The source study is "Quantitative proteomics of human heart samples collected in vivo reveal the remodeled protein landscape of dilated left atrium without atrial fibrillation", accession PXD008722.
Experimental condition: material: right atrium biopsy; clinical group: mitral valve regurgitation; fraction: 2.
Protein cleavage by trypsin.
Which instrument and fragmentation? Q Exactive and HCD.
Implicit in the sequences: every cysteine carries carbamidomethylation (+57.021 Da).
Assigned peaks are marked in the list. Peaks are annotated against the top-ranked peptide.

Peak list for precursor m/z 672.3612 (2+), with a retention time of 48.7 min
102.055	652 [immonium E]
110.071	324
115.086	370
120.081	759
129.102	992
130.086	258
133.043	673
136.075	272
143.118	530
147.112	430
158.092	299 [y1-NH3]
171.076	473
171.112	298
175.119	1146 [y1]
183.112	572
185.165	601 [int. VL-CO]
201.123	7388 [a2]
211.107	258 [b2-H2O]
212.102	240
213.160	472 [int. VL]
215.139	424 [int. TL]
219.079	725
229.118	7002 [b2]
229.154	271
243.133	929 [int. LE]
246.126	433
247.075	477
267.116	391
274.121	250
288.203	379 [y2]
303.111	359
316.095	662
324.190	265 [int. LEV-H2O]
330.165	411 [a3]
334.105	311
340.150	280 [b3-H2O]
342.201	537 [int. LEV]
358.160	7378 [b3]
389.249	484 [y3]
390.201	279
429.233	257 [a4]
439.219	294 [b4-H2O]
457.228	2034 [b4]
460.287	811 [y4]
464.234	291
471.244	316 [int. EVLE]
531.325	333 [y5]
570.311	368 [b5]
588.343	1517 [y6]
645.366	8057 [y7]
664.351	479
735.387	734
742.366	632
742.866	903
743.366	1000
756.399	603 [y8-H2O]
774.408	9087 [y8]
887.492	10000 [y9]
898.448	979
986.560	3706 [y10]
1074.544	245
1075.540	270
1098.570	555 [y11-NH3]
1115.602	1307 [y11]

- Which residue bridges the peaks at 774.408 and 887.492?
  The step is 113.084; leucine or isoleucine (L/I) has residue mass 113.084 and matches it.

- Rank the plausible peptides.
  DLEVLEGGAATLR
ID confidence: confident
Also possible: none in contention